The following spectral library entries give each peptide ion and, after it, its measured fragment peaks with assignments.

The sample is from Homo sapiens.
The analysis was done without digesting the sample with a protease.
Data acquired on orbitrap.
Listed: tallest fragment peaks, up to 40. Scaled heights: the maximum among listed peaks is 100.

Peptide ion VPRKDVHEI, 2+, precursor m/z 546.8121
<pre>
(84.04; 2) "Imm-E-H2O"
(84.08; 2) "Imm-K-NH3"
(86.10; 2) "Imm-L/I"
(110.07; 5) "Imm-H"
(129.07; 2)
(129.10; 3)
(136.08; 2)
(141.07; 1)
(169.06; 4)
(182.08; 2)
(186.09; 7)
(197.13; 2) "b2"
(204.05; 1)
(243.13; 3) "y2-H2O"
(395.69; 2)
(470.72; 2)
(480.79; 3)
(497.28; 2) "y4"
(537.81; 5) "p-H2O(2+)"
(596.35; 6) "b5"
(650.33; 2)
(651.32; 5)
(721.36; 2)
(778.38; 2)
(789.38; 2)
(790.37; 6)
(804.48; 6)
(807.39; 2)
(808.38; 6)
(832.48; 18) "b7"
(862.45; 5)
(915.50; 2)
(933.53; 4) "a8"
(936.56; 2)
(961.51; 16) "b8"
(977.60; 17)
(979.53; 11)
(995.61; 14)
(1075.63; 11)
(1092.65; 100)
</pre>
Reliability: good, 95%